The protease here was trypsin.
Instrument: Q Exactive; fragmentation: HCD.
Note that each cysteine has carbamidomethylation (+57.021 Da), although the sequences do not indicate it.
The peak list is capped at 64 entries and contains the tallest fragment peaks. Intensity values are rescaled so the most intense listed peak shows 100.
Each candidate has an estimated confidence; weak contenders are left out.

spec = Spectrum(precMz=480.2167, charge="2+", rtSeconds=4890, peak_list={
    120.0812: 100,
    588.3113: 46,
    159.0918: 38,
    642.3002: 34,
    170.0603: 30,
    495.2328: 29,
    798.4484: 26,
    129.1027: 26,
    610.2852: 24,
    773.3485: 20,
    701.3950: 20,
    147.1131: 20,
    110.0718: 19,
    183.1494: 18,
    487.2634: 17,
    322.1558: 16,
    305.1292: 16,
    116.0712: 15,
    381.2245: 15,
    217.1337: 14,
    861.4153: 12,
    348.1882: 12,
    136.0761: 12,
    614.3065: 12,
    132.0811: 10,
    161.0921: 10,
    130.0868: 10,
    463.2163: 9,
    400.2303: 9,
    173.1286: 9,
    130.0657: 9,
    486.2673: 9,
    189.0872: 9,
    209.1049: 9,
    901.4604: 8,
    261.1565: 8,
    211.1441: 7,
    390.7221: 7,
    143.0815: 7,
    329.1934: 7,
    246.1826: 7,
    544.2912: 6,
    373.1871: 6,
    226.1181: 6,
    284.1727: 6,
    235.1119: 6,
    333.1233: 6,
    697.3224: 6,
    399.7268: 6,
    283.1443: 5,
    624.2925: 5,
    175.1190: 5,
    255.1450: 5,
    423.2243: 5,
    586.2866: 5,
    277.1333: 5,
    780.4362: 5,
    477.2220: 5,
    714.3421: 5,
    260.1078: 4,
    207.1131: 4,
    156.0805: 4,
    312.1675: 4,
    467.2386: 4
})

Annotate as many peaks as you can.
[(147.1131, "y1 +K"), (261.1565, "y2 +N"), (348.1882, "y3 +S"), (463.2163, "y4 +D"), (610.2852, "y5 +F"), (773.3485, "y6 +Y"), (129.1027, "y1-H2O"), (130.0868, "y1-NH3"), (322.1558, "a2"), (120.0812, "imm F"), (136.0761, "imm Y"), (159.0918, "imm W")]

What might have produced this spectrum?
WYFDSNK (99%)

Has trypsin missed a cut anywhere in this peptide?
Missed sites: 0.

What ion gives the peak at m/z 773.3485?
Ion y6 is the peak at m/z 773.3485: the last 6 residues (YFDSNK), charge 1+.